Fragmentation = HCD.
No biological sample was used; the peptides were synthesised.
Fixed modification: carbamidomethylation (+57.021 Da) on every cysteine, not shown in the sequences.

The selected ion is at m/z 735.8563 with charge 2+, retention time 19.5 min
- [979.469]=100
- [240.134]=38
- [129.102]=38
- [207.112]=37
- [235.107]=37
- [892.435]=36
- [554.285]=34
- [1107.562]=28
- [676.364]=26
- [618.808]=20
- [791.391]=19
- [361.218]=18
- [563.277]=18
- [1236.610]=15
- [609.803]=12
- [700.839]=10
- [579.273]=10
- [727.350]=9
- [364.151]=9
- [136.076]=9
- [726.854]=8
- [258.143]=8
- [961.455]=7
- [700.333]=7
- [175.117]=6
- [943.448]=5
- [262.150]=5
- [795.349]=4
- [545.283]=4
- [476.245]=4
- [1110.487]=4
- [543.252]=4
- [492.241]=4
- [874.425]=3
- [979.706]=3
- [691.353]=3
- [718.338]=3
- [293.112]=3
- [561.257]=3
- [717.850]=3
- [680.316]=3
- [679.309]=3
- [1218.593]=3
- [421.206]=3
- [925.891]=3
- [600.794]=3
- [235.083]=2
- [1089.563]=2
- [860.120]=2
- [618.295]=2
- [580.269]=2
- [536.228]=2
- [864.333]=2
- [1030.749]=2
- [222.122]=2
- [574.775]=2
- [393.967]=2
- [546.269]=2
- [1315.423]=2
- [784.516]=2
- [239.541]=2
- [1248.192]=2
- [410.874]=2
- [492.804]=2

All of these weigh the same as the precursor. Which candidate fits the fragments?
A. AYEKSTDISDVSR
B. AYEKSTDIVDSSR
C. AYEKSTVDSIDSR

Option A. The number of matched b and y ions is 21 for A, 18 for B and 15 for C.

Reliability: 99%
Matched peaks: Imm-Y = 136.076; y1 = 175.117; a2 = 207.112; b2 = 235.107; internal-EK-H2O = 240.134; internal-EK = 258.143; y2 = 262.150; internal-YE = 293.112; y3 = 361.218; b3 = 364.151; internal-YEK = 421.206; y4 = 476.245; b4 = 492.241; y10-H2O^2+ = 545.283; y10^2+ = 554.285; b5-H2O = 561.257; y5 = 563.277; b5 = 579.273; y11-H2O^2+ = 609.803; y11^2+ = 618.808; y6 = 676.364; b6 = 680.316; y12^2+ = 700.333; y12^2+ isotope = 700.839; p-H2O^2+ = 726.854; p-NH3^2+ = 727.350; y7 = 791.391; b7 = 795.349; y8-H2O = 874.425; y8 = 892.435; y9-H2O = 961.455; y9 = 979.469; y10-H2O = 1089.563; y10 = 1107.562; b10 = 1110.487; y11-H2O = 1218.593; y11 = 1236.610